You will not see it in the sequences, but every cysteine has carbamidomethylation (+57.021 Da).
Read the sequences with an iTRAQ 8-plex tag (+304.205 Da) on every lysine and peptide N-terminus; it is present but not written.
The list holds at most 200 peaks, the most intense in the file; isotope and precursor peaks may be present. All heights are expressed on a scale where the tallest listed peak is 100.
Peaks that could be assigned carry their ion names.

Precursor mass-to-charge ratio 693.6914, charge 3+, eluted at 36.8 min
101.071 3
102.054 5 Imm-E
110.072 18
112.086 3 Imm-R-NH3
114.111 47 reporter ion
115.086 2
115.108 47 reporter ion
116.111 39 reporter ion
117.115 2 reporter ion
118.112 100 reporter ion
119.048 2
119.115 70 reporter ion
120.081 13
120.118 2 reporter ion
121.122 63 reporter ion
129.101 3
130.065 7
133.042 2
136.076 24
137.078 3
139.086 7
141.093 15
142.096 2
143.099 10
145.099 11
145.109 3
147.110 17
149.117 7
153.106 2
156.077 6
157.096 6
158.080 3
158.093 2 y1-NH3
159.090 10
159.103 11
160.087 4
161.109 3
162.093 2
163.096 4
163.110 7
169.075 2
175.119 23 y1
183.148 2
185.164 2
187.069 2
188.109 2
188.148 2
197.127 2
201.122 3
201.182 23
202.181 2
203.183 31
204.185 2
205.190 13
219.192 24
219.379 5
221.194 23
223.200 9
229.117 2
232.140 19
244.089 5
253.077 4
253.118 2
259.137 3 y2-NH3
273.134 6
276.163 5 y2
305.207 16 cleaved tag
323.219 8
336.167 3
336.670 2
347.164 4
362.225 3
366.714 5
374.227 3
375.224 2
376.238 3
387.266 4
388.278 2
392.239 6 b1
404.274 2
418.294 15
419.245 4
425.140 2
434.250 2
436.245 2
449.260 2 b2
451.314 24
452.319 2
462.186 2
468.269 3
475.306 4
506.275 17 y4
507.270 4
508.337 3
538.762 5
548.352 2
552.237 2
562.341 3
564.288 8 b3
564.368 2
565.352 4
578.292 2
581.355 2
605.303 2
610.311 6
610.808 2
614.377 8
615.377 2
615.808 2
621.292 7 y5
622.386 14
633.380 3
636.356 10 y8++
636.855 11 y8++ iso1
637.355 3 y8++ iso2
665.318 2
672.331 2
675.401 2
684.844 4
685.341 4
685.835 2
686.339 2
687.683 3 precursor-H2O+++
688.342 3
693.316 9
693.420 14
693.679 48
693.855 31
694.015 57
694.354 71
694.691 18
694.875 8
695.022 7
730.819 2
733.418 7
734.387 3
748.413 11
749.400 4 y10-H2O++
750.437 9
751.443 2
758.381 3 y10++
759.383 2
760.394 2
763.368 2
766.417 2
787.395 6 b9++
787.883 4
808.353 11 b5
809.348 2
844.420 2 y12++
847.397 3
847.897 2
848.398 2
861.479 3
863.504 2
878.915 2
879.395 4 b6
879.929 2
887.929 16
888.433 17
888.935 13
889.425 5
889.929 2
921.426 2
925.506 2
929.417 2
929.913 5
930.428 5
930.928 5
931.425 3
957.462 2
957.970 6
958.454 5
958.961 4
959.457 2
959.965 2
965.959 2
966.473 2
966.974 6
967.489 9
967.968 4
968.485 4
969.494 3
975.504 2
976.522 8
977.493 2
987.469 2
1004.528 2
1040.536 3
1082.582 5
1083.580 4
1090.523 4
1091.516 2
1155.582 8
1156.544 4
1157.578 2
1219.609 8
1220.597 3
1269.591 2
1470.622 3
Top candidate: SGDEN[+0.9840]AFKDMVTR [0.85]
PTMs: deamidation on N5; Chemical formula: C74[13C]14H143N23[15N]2O30S; Calculated monoisotopic mass: 2078.0564 Da; Mass error: -1.9 ppm; Intensity explained: 32%; Bonds covered: 9 of 12; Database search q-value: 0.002; Observed mass: 2078.052 Da

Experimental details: The analysed material came from Penaeus vannamei. The sample: material: hepatopancreas; treatment: white spot syndrome virus infection; time: 12 h post infection. The protease used was trypsin. Instrument of acquisition: Q Exactive HF.